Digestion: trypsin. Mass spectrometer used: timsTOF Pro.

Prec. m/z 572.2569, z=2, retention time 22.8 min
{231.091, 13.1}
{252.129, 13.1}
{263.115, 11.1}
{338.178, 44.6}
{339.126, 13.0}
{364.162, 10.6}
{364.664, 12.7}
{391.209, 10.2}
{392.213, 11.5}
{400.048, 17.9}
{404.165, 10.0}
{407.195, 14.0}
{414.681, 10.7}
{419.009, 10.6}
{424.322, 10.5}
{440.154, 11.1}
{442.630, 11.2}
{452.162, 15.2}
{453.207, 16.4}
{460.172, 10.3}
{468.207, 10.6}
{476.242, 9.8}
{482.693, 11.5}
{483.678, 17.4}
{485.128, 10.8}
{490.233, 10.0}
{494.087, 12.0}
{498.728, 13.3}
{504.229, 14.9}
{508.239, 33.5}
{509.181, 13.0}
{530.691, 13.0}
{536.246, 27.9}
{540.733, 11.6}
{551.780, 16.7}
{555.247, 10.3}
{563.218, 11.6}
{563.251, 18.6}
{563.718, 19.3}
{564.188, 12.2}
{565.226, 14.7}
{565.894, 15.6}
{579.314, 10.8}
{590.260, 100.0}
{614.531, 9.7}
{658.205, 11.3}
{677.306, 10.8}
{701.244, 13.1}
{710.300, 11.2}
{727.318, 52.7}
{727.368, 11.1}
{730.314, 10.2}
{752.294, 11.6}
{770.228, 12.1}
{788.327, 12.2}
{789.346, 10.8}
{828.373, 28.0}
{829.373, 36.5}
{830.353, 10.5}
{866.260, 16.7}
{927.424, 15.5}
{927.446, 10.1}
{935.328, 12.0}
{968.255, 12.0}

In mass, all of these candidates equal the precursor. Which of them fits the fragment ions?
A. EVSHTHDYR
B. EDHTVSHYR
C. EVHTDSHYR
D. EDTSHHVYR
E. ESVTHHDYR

It's E: ESVTHHDYR. A count of matched b and y ions gives 4 for A, 1 for B, 2 for C, 1 for D and 6 for E.

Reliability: 99%
Peaks accounted for: 338.178 = y2 | 364.162 = y5^2 | 414.681 = y6^2 | 453.207 = y3 | 498.728 = y8-H2O^2 | 536.246 = b5-H2O | 563.251 = p-H2O^2 | 590.260 = y4 | 710.300 = y5-NH3 | 727.318 = y5 | 788.327 = b7-H2O | 828.373 = y6 | 927.424 = y7